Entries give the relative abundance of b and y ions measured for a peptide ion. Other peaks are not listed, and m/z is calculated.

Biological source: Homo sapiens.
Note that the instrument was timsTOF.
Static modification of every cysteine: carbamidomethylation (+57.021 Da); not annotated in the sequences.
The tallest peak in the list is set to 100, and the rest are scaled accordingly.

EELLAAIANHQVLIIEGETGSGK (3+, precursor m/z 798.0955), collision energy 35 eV
(990.51 100) (y10)
(645.35 94) (b12²⁺)
(1011.05 91) (y20²⁺)
(740.42 90) (b7)
(826.93 85) (y16²⁺)
(877.43 85) (y9)
(918.99 76) (y18²⁺)
(764.34 67) (y8)
(908.00 64) (b17²⁺)
(372.18 62) (b3)
(635.30 31) (y7)
(954.51 28) (y19²⁺)

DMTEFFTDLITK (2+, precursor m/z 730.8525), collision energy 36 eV
(348.12 100) (b3)
(248.16 50) (y2)
(589.36 47) (y5)
(837.47 45) (y7)
(477.16 37) (b4)
(247.07 37) (b2)
(1214.63 31) (y10)
(690.40 28) (y6)
(984.54 27) (y8)
(1113.58 25) (y9)
(624.23 22) (b5)
(361.24 19) (y3)
(474.33 12) (y4)

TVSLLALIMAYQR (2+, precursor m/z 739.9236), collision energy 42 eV
(668.32 100) (y5)
(288.16 64) (b3)
(894.49 61) (y7)
(1278.72 54) (y11)
(466.24 52) (y3)
(537.28 26) (y4)
(781.40 25) (y6)
(965.52 25) (y8)
(1078.61 11) (y9)

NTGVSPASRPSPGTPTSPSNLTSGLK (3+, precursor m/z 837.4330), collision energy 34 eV
(846.42 100) (b18²⁺)
(459.22 93) (b5)
(978.01 77) (y20²⁺)
(703.85 72) (b15²⁺)
(870.44 64) (b9)
(1097.54 60) (b23²⁺)
(1148.10 55) (y24²⁺)
(1070.06 51) (y22²⁺)
(372.19 48) (b4)
(1003.54 47) (y10)
(601.32 42) (y12²⁺)
(1026.54 38) (y21²⁺)
(273.12 35) (b3)

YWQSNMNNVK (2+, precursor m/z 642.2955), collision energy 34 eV
(350.15 100) (b2)
(806.38 64) (y7)
(474.27 56) (y4)
(934.44 38) (y8)
(719.35 31) (y6)
(1120.52 24) (y9)
(605.31 12) (y5)

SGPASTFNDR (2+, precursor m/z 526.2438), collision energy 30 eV
(739.34 100) (y6)
(810.37 63) (y7)
(551.26 27) (y4)
(652.30 21) (y5)
(404.19 18) (y3)
(648.30 11) (b7)
(907.43 11) (y8)
(501.23 9) (b6)
(242.11 9) (b3)
(313.15 4) (b4)

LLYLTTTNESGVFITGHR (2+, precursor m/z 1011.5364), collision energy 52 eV
(604.37 100) (b5)
(470.25 91) (y4)
(390.24 83) (b3)
(583.33 70) (y5)
(806.47 68) (b7)
(730.40 58) (y6)
(503.32 54) (b4)
(1049.55 54) (b9)
(1102.56 47) (y10)
(886.49 42) (y8)
(973.52 33) (y9)
(1519.75 24) (y14)
(1216.61 9) (y11)